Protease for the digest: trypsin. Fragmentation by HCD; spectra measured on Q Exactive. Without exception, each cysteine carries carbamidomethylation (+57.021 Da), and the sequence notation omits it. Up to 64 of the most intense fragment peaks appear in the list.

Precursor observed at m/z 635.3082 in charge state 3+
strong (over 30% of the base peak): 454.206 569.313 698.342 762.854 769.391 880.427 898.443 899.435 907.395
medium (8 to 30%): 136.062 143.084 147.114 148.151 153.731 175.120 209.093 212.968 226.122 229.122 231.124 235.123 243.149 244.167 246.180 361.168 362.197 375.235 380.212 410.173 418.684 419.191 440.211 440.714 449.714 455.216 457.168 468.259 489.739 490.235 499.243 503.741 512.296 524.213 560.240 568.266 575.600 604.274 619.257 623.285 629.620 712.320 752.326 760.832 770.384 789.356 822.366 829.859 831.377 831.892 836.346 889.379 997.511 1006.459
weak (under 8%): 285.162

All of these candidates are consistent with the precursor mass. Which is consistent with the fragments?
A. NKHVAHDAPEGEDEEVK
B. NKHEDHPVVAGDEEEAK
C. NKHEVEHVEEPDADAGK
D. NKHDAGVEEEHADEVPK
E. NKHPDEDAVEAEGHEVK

(E)

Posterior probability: 99%
Annotated peaks: 147.114 y1 | 226.122 b2-NH3 | 229.122 VE internal | 243.149 b2 | 246.180 y2 | 285.162 y5^2 | 361.168 b6^2 | 362.197 b3-H2O | 380.212 b3 | 410.173 b7-NH3^2 | 418.684 b7^2 | 440.714 y8-H2O^2 | 449.714 y8^2 | 454.206 b8^2 | 499.243 y9^2 | 503.741 b9^2 | 512.296 y4 | 568.266 b10^2 | 569.313 y5 | 629.620 parent-NH3^3 | 698.342 y6 | 762.854 y14^2 | 769.391 y7 | 822.366 y15-H2O^2 | 829.859 b15^2 | 831.377 y15^2 | 836.346 b7 | 880.427 y8-H2O | 889.379 b8-H2O | 898.443 y8 | 907.395 b8 | 997.511 y9 | 1006.459 b9